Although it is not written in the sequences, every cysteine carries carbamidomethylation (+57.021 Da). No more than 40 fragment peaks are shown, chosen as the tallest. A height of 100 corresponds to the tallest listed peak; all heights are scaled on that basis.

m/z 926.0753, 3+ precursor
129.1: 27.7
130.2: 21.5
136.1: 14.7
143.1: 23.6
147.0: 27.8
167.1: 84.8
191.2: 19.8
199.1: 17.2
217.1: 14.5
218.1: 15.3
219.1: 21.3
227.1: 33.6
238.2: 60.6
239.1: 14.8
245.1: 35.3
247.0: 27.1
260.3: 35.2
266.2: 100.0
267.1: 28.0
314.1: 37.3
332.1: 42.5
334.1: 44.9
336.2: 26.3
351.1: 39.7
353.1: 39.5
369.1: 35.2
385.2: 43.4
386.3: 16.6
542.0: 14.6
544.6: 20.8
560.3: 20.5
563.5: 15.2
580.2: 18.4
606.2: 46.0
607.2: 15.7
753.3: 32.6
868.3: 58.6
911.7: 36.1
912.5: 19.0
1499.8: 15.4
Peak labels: 147.0 [y(1)] | 260.3 [y(2)] | 606.2 [y(5)] | 753.3 [y(6)] | 868.3 [y(14)++] | 911.7 [y(15)++] | 245.1 [b(2)] | 332.1 [b(3)] | 129.1 [y(1)-H2O] | 227.1 [b(2)-H2O] | 314.1 [b(3)-H2O] | 560.3 [b(5)-H2O] | 217.1 [a(2)] | 136.1 [imm. Y] | 607.2 [y(5) isotope]
Suggested sequence: EDSMDMDMSPLRPQNYLFGCELK (very likely)
Chemical formula: C117H182N30O40S4
Calculated mass: 2775.2012 Da
Matched intensity: 38%
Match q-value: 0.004
Neutral mass: 2775.204 Da
Residues whose order the peaks leave open: E1-D2, M4-M8, P10-L17, G19-E21

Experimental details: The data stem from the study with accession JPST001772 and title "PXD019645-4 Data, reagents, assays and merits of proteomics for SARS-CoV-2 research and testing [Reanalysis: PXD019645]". The enzyme used for digestion was trypsin. The instrument was Orbitrap Fusion Lumos. Expect fragment mass errors of up to 0.5 m/z.